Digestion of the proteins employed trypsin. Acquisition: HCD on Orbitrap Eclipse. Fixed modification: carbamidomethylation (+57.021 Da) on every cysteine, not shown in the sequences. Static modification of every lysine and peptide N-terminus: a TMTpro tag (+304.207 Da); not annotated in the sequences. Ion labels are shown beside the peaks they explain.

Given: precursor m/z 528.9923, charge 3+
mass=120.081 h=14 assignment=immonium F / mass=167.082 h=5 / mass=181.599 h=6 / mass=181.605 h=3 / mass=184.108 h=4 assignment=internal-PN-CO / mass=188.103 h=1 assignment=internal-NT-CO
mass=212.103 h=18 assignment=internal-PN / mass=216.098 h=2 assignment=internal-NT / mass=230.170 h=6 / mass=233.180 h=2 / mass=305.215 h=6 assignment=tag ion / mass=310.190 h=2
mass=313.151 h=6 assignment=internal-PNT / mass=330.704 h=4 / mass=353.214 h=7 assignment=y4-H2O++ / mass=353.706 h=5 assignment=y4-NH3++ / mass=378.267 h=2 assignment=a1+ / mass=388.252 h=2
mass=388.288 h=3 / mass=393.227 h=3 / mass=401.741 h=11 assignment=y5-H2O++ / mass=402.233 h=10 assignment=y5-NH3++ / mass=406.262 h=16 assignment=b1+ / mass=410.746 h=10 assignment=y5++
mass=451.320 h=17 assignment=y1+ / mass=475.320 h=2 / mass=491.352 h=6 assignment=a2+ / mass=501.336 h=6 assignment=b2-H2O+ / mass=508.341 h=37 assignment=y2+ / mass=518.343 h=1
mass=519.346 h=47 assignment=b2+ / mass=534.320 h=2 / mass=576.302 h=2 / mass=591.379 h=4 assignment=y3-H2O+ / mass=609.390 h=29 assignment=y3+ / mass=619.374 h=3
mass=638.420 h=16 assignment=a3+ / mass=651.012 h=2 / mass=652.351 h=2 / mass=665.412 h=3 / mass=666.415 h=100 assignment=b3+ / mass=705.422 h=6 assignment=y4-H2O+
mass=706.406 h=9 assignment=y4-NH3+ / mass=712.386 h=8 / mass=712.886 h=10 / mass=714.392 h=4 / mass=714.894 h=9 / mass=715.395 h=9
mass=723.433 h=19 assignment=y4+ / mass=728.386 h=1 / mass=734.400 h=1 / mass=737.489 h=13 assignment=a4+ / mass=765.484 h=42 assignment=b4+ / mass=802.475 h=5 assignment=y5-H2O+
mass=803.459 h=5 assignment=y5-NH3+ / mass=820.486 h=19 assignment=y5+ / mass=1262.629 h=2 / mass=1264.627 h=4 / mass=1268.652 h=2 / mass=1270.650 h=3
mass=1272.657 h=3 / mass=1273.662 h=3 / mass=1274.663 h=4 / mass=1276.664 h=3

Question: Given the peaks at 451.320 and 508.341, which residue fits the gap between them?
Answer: They sit 57.021 apart, and that matches glycine (G) (residue mass 57.021).

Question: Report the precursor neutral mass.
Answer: Mass (neutral) 1583.955 Da, computed as (m/z − 1.00728) × 3.

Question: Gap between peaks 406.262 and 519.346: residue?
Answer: The difference is 113.084, which corresponds to leucine or isoleucine (L/I), residue mass 113.084.

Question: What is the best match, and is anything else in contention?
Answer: TIFVPNTGK
Probability correct: 99%
Other possibilities: nothing close